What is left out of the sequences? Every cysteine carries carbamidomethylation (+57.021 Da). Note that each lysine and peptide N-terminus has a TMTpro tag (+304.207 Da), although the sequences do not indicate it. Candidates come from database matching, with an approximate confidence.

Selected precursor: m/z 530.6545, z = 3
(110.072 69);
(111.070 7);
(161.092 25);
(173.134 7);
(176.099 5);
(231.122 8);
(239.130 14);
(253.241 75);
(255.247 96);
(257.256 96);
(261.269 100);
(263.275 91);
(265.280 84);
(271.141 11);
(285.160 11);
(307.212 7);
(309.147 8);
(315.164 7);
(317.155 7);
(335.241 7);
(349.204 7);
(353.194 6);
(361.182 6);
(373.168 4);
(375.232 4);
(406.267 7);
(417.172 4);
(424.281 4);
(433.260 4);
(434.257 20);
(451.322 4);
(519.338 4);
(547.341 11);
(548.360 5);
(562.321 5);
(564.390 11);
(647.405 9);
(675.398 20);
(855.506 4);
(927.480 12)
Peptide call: ELQHDVLK
Chance of being right: 98%
Molecular formula: C59[13C]14H122N14[15N]4O20
Precursor mass error: -1.1 ppm
Share of listed intensity explained: 18%
Bonds covered: 5 of 7
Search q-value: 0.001
Observed mass: 1588.942 Da
Annotation:
m/z 110.072: Imm-H
m/z 406.267: a1
m/z 434.257: b1
m/z 451.322: y1
m/z 519.338: a2
m/z 547.341: b2
m/z 647.405: a3
m/z 675.398: b3
m/z 927.480: b5

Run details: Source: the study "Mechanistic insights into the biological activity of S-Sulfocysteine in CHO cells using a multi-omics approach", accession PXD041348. The sample was taken from Cricetulus griseus. Experimental condition: run type: fraction series; strain: CHO-K1 GS; material: cells; extract: tryptic peptides, high pH reversed-phase fraction; fraction: fraction 2. Protease for the digest: trypsin. Mass spectrometer used: timsTOF Pro.